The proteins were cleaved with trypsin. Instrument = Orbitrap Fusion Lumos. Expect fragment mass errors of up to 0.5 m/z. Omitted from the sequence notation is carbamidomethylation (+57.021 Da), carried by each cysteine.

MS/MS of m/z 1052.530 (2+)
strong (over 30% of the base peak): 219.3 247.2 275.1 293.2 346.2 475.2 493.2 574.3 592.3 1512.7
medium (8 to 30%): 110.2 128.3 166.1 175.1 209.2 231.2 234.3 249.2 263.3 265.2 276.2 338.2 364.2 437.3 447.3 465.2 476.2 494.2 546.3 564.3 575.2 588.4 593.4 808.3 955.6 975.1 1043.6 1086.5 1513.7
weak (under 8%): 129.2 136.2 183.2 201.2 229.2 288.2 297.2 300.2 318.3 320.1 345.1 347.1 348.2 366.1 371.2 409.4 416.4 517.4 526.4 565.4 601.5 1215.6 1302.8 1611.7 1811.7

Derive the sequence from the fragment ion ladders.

Precursor m/z 1052.530 at 2+ works out to 2103.045 Da neutral mass.

y series (read from the C-terminus; start 19.018, water plus a proton):
y1 175.1: +156.1 = R
y2 288.2: +113.1 = L/I
y3 416.4: +128.2 = K/Q
y4 517.4: +101.0 = T
y5 588.4: +71.0 = A
y7 808.3: +219.9 = tentatively G + Y, order unknown
y8 955.6: +147.3 = F
y9 1086.5: +130.9 = M
y10 1215.6: +129.1 = E
y11 1302.8: +87.2 = S
y13 1512.7: +209.9 = tentatively L/I + P, order unknown
y14 1611.7: +99.0 = V
What is left from the last y ion to MH+: 492.4 = a gap that this step does not resolve

b-ion ladder, read starting at the N-terminus, from a single proton (1.007):
b2 293.2: +292.2 = tentatively E + Y, order unknown
b3 364.2: +71.0 = A
b4 493.2: +129.0 = E
b5 592.3: +99.1 = V

What the steps support is <292.2>AEV<209.9>SEMF<219.9>AT(K/Q)LR; they leave the rest open. Mass does not tell L from I, so L stands for either.

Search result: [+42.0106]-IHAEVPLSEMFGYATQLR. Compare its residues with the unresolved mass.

292.2 = [+42.0106]-IH (calculated 292.154)
209.9 = PL (calculated 210.137)
219.9 = GY (calculated 220.085)
Calculated mass 2103.046 Da; observed 2103.045 Da.

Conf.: 0.85
Peaks accounted for: 110.2 imm(H) | 136.2 imm(Y) | 175.1 y1 | 265.2 a2 | 275.1 b2-H2O | 288.2 y2 | 293.2 b2 | 346.2 b3-H2O | 364.2 b3 | 416.4 y3 | 465.2 a4 | 475.2 b4-H2O | 476.2 b4-H2O M+1 | 493.2 b4 | 494.2 b4 M+1 | 517.4 y4 | 564.3 a5 | 574.3 b5-H2O | 575.2 b5-H2O M+1 | 588.4 y5 | 592.3 b5 | 593.4 b5 M+1 | 808.3 y7 | 955.6 y8 | 975.1 y17++ | 1043.6 parent-H2O++ | 1086.5 y9 | 1215.6 y10 | 1302.8 y11 | 1512.7 y13 | 1513.7 y13 M+1 | 1611.7 y14